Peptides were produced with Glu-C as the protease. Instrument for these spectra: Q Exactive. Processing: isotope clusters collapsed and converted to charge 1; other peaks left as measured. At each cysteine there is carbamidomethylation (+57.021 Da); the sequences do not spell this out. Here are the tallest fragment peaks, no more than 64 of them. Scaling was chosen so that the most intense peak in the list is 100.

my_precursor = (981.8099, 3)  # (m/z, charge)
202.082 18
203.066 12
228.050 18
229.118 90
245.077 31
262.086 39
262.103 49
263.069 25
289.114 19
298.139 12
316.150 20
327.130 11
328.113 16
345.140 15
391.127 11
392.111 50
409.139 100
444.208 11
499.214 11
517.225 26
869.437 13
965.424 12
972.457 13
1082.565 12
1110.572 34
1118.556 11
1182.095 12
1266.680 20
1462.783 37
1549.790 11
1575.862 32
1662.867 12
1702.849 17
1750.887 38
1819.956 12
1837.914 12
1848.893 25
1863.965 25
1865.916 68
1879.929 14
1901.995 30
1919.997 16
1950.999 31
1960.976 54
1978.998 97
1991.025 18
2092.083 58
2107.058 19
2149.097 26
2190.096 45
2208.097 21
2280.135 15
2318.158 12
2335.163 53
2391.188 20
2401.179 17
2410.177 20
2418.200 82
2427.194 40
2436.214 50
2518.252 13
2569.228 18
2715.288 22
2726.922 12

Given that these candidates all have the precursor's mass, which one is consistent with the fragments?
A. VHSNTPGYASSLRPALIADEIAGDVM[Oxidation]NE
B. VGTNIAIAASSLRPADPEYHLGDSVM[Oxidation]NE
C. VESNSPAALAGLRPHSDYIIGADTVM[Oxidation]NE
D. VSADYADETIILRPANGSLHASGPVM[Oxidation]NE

C - VESNSPAALAGLRPHSDYIIGADTVM[Oxidation]NE.

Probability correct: 99%
Peak assignments:
y2: 262.10
y3: 409.14
y9: 965.42
y23: 2427.19
y26: 2715.29
b2: 229.12
b3: 316.15
b5: 517.23
b9: 869.44
b12: 1110.57
b13: 1266.68
b17: 1702.85
b18: 1865.92
b19: 1979.00
b20: 2092.08
b21: 2149.10
b23: 2335.16
b24: 2436.21
y2-NH3: 245.08
y3-CH4SO: 345.14
y3-H2O: 391.13
y3-NH3: 392.11
y4-CH4SO: 444.21
y23-NH3: 2410.18
b3-H2O: 298.14
b5-H2O: 499.21
b18-NH3: 1848.89
b19-H2O: 1960.98
b23-NH3: 2318.16
b24-H2O: 2418.20
b25-NH3: 2518.25
a18: 1837.91
a19: 1951.00
internal SN: 202.08
internal SD: 203.07
internal M[Oxidation]N: 262.09
internal SNS: 289.11